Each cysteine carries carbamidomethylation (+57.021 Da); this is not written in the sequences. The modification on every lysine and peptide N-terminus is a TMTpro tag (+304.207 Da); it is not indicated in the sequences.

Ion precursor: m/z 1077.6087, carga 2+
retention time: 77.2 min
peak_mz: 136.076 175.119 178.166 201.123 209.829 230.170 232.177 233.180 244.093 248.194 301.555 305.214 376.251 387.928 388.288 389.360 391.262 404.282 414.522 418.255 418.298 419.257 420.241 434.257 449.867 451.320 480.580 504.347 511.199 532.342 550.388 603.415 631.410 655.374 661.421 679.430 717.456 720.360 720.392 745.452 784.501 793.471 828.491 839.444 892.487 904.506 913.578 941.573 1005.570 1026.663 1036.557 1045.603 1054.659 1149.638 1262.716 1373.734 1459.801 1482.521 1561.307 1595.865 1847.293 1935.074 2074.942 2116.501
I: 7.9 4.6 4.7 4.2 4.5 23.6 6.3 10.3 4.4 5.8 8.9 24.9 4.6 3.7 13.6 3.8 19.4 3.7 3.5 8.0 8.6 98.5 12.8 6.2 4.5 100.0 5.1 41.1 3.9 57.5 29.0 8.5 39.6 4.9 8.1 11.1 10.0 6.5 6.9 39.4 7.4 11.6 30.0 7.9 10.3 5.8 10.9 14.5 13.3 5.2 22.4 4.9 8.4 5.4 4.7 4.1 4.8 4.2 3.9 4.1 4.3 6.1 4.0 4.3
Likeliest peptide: NIVNM(+15.99)LINENEVK (confidence 0.99)
PTMs: oxidation on M5
Molecular formula: C81[13C]14H162N20[15N]4O29S
Precursor error: +0.8 ppm
Intensity explained: 72%
Backbone bonds with an ion: 11 of 12
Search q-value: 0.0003
Stretches of unproven order: N8-E9
Peak annotations:
y1	451.320
y2	550.388
y3	679.430
y4	793.471
y6	1036.557
y7	1149.638
y8	1262.716
b1	419.257
b2	532.342
b3	631.410
b4	745.452
b5	892.487
b6	1005.570
y3-H2O	661.421
y5-H2O	904.506
y10-CH4SO	1459.801
b5-CH4SO	828.491
b6-CH4SO	941.573
b7-CH4SO	1054.659
a1	391.262
a2	504.347
a3	603.415
a4	717.456
precursor-CH4SO++	1045.603
int(NE)	244.093
cleaved tag	305.214

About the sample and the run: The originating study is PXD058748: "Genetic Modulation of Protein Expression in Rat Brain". Origin (species): Rattus norvegicus. Peptides were produced with trypsin as the protease. Acquisition details: instrument Orbitrap Fusion, fragmentation HCD.